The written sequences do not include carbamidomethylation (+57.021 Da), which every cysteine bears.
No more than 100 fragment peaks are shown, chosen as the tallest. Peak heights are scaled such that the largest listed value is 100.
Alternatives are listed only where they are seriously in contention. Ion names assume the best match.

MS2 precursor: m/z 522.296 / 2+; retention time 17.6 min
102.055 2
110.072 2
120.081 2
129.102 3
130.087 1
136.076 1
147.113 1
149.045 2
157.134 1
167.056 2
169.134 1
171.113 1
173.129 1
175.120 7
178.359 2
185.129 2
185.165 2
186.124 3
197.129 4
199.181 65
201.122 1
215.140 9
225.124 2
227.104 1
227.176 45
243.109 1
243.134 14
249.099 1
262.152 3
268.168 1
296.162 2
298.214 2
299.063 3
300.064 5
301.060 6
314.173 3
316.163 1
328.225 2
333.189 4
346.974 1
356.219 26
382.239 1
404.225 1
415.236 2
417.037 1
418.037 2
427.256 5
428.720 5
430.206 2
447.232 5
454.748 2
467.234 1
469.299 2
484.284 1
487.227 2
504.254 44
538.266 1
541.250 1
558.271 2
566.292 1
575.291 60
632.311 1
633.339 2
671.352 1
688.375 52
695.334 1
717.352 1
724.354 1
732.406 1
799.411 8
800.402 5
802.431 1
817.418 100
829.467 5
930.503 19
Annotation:
| m/z | ion |
|---|---|
| 817.42 | y8 |
| 199.18 | a2 |
| 575.29 | y6 |
| 688.38 | y7 |
| 227.18 | b2 |
| 504.25 | y5 |
| 356.22 | b3 |
| 930.50 | y9 |
| 243.13 | int(LE) |
| 215.14 | int(LE-CO) |
| 799.41 | y8-H2O |
| 175.12 | y1 |
| 447.23 | y4 |
| 427.26 | int(LELA) |
| 333.19 | y3 |
| 262.15 | y2 |
| 314.17 | int(ELA) |
| 102.06 | E immonium |
| 185.13 | int(LA) |
| 487.23 | y5-NH3 |
| 328.23 | a3 |
| 469.30 | b4 |
| 225.12 | int(LE-H2O) |
| 430.21 | y4-NH3 |
| 296.16 | int(ELA-H2O) |
| 671.35 | y7-NH3 |
| 157.13 | int(LA-CO) |
| 243.11 | int(AGN) |
| 316.16 | y3-NH3 |
Best match: ILELAGNASR (99%)
Modified residues: none | Formula: C44H78N14O15 | Calculated monoisotopic mass: 1042.5771 Da | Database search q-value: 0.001 | Source protein: Histone H2A type 1-A (H2AC1, Q96QV6) | Measured neutral mass: 1042.577 Da | Termini: one end was not made by the enzyme

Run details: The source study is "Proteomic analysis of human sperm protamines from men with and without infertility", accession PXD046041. The sample material stems from Homo sapiens. Conditions of this sample: material: sperm; extract: acid-extracted protamines, gel bands of protamine 1 and 2. Proteolysis: trypsin. The instrument in this experiment was Orbitrap Fusion Lumos.